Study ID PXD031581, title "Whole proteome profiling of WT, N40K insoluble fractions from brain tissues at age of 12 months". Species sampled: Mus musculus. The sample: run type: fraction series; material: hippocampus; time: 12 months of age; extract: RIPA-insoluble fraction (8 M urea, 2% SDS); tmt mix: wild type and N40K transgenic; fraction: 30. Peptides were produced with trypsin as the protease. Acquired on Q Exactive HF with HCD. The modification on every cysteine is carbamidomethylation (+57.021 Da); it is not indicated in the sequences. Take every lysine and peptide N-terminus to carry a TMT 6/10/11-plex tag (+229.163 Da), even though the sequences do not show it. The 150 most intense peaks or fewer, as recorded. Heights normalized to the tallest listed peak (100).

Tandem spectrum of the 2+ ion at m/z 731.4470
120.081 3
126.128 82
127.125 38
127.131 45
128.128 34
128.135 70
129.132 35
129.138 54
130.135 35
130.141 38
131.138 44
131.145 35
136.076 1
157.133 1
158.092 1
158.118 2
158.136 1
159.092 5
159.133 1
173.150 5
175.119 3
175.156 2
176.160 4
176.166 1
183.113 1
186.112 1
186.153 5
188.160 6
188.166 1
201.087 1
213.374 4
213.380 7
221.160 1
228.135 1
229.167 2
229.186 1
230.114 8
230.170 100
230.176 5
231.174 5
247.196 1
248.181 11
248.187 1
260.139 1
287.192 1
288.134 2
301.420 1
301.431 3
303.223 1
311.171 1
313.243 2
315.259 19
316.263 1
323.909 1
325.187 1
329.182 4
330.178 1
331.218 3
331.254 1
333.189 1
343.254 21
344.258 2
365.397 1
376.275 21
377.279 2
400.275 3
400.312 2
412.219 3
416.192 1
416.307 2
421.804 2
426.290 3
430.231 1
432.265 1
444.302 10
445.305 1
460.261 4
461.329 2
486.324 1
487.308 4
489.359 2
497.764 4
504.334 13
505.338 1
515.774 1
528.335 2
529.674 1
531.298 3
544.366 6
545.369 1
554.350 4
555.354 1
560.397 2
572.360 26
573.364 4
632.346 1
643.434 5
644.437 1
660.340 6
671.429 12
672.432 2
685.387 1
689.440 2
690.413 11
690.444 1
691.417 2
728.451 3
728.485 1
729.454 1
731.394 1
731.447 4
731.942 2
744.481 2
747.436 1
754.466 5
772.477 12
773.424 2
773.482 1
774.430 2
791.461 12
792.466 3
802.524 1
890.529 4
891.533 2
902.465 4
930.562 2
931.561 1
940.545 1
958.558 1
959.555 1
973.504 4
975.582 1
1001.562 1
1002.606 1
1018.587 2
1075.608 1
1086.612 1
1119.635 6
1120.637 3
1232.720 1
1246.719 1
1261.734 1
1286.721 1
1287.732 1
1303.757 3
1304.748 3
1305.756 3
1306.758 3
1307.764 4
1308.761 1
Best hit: ITQVTWQK
Estimated probability: 99%
Modifications: only the fixed ones | Molecular formula: C62[13C]8H114N14[15N]2O17 | Calculated mass: 1460.8757 Da | Share of listed intensity explained: 84% | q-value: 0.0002 | Source protein: Nectin-1 (Nectin1, Q9JKF6) | Precursor neutral mass: 1460.879 Da | Residues whose order the peaks leave open: none
Fragment matches: 376.275 y1 | 504.334 y2 | 690.413 y3 | 791.461 y4 | 890.529 y5 | 1018.587 y6 | 1119.635 y7 | 343.254 b1 | 444.302 b2 | 572.360 b3 | 671.429 b4 | 772.477 b5 | 958.558 b6 | 1086.612 b7 | 486.324 y2-H2O | 487.308 y2-NH3 | 1001.562 y6-NH3 | 426.290 b2-H2O | 554.350 b3-H2O | 754.466 b5-H2O | 940.545 b6-H2O | 315.259 a1 | 416.307 a2 | 544.366 a3 | 643.434 a4 | 744.481 a5 | 930.562 a6 | 731.447 precursor 2+ | 228.135 internal QV | 230.114 internal TQ | 260.139 internal TW-CO | 288.134 internal TW | 311.171 internal TQV-H2O | 329.182 internal TQV | 416.192 internal TWQ | 430.231 internal TQVT | 159.092 immonium W | 230.170 tag ion | 126.128 reporter ion | 127.125 reporter ion | 127.131 reporter ion | 128.128 reporter ion | 128.135 reporter ion | 129.132 reporter ion | 129.138 reporter ion | 130.135 reporter ion | 130.141 reporter ion | 131.138 reporter ion | 131.145 reporter ion | 231.174 tag ion iso1 | 316.263 a1 iso1 | 344.258 b1 iso1 | 377.279 y1 iso1 | 445.305 b2 iso1 | 505.338 y2 iso1 | 545.369 a3 iso1 | 555.354 b3-H2O iso1 | 573.364 b3 iso1 | 644.437 a4 iso1 | 672.432 b4 iso1 | 691.417 y3 iso1 | 731.942 precursor 2+ iso1 | 773.482 b5 iso1 | 792.466 y4 iso1 | 891.533 y5 iso1 | 931.561 a6 iso1 | 959.555 b6 iso1 | 1120.637 y7 iso1